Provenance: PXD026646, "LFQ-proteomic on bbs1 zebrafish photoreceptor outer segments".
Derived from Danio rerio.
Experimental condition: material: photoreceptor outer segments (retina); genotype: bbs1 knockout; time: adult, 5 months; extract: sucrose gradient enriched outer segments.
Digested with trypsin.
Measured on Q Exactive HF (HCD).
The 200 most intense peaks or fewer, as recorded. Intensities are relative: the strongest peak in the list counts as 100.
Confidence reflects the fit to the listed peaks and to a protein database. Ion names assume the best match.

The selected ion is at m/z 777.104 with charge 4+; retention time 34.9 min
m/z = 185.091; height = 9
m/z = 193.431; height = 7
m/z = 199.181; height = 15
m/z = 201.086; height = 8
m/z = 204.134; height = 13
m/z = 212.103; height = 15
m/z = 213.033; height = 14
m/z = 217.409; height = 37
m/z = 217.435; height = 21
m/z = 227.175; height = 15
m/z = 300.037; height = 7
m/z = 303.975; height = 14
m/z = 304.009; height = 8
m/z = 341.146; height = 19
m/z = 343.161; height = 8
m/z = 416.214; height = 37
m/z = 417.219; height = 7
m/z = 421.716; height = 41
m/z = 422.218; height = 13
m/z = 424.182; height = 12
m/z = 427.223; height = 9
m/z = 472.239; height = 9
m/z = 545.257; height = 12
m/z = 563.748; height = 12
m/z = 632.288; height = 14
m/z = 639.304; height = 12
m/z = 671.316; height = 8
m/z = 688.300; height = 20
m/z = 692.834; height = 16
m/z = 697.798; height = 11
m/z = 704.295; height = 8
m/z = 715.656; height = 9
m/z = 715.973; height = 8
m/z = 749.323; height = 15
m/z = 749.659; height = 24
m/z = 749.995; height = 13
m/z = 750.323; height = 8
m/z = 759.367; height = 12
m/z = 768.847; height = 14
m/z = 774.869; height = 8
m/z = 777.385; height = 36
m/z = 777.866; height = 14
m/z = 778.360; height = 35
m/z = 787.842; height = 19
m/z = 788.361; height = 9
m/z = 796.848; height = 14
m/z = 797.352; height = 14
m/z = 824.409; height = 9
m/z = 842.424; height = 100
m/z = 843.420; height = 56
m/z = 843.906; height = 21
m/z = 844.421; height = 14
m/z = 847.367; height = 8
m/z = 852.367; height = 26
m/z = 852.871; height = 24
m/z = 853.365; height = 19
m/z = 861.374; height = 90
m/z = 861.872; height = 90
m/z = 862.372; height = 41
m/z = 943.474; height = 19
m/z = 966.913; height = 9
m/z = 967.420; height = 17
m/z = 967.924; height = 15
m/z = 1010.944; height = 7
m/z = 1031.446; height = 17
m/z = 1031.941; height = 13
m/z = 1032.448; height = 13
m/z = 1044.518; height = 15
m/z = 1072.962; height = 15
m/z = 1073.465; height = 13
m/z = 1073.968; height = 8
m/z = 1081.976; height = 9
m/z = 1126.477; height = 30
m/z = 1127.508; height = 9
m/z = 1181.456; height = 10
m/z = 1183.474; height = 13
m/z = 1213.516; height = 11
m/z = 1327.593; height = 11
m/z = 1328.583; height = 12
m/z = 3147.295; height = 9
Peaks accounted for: 204.13 (y2), 212.10 (int PN), 341.15 (int EPN), 416.21 (y4), 417.22 (y4 iso1), 421.72 (y8 2+), 422.22 (y8 2+ iso1), 472.24 (y9 2+), 632.29 (y6), 692.83 (y13 2+), 697.80 (b13 2+), 787.84 (b15-H2O 2+), 796.85 (b15 2+), 797.35 (b15 2+ iso1), 824.41 (y8-H2O), 842.42 (y8), 843.42 (y8 iso1), 844.42 (y8 iso2), 852.37 (b16-H2O 2+), 852.87 (b16-H2O 2+ iso1), 853.37 (b16-H2O 2+ iso2), 861.37 (b16 2+), 861.87 (b16 2+ iso1), 862.37 (b16 2+ iso2), 943.47 (y9), 966.91 (b18 2+), 967.42 (b18 2+ iso1), 967.92 (b18 2+ iso2), 1031.45 (b19 2+), 1031.94 (b19 2+ iso1), 1032.45 (b19 2+ iso2), 1044.52 (y10), 1072.96 (b20-H2O 2+), 1073.47 (b20-H2O 2+ iso1), 1073.97 (b20-H2O 2+ iso2), 1081.98 (b20 2+)
Candidates:
* TEEERTPNHEGGGPTEPNETTPLTDPDGK 90%
Modified residues: none; Elemental formula: C127H197N37O54; Calculated monoisotopic mass: 3104.3807 Da; Intensity explained: 59%; Backbone bonds with an ion: 10 of 28; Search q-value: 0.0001; Protein: Neural cell adhesion molecule 1a isoform X5 (ncam1a, A0AB32TEF7); Protein positions: 786-814; Taxon: Danio rerio; Neutral mass: 3104.387 Da